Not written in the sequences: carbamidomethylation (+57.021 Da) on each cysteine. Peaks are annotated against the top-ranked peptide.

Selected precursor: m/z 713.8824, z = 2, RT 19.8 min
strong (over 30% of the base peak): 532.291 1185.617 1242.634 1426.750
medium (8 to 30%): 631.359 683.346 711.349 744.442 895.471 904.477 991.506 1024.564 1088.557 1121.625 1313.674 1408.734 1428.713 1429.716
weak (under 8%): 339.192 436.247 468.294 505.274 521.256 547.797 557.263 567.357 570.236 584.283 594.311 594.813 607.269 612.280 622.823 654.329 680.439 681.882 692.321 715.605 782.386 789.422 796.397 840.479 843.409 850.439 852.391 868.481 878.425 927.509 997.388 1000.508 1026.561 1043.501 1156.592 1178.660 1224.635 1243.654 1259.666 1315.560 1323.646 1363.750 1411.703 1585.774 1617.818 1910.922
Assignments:
- 468.294: y4-64
- 505.274: b6-18
- 532.291: y4
- 567.357: y5-64
- 631.359: y5
- 654.329: internal-PPSCIV
- 681.882: parent-64^2+
- 744.442: y6
- 796.397: b8
- 840.479: y7-64
- 895.471: b9
- 904.477: y7
- 927.509: y8-64
- 991.506: y8
- 1024.564: y9-64
- 1088.557: y9
- 1185.617: y10
- 1224.635: y11-18
- 1242.634: y11
- 1313.674: y12
- 1426.750: parent
Proposed peptides:
  LAGPPSCIVPLM[Oxidation]R [0.99]
Elemental formula: C62H107N17O17S2; Error: +2.1 ppm; From protein: Serine/threonine-protein kinase PAK 5 (Pak5, Q8C015); Position in protein: 702-714; Protein's organism: Mus musculus; Neutral mass: 1425.750 Da

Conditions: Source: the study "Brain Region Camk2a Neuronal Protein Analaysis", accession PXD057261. Source organism: Mus musculus. Sample conditions: extract: BONCAT-labelled protein enrichment (DBCO beads). The enzyme used for digestion was trypsin. Mass spectrometer: timsTOF Pro.